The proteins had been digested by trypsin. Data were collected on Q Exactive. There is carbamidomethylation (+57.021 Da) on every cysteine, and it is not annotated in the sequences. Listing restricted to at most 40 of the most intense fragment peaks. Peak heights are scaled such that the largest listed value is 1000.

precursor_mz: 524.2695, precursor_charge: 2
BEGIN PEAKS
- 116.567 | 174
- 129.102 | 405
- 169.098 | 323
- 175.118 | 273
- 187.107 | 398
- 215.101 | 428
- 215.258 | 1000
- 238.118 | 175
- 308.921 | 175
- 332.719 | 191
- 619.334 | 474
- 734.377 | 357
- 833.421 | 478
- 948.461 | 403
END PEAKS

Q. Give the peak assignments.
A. {"175.12": "y1", "187.11": "a2", "215.10": "b2", "619.33": "y5", "734.38": "y6", "833.42": "y7", "948.46": "y8"}

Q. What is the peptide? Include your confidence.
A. VDVDTEITR [99%]

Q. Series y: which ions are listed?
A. y1, y5, y6, y7 and y8.

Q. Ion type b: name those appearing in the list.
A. b2.

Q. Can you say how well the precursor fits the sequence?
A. m/z (calc) = 524.2695; error = 0.0 ppm.